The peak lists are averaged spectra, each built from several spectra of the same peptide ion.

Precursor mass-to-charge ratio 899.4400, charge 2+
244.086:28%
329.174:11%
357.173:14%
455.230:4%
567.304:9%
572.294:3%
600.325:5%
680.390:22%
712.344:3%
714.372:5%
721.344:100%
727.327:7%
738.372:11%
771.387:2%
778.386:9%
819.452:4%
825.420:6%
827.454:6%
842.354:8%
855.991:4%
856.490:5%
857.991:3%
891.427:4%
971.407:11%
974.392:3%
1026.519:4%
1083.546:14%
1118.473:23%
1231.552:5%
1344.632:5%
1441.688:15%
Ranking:
#1 DGAIPLLFEDYMQGTK | 99%
Modified residues: none
Monoisotopic mass: 1796.8655 Da
Cleavages seen: 8 of 15
Residues whose order the peaks leave open: D1-A3, Y11-K16
Peak identities: 244.086 = b3, 329.174 = a4, 357.173 = b4, 567.304 = b6, 600.325 = int(PLLFE), 680.390 = b7, 712.344 = y12-H2O++, 721.344 = y12++, 727.327 = y6, 827.454 = b8, 842.354 = y7, 971.407 = y8, 1118.473 = y9, 1231.552 = y10, 1344.632 = y11, 1441.688 = y12

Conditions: This one is from Zea mays. The spectra were recorded with CID fragmentation.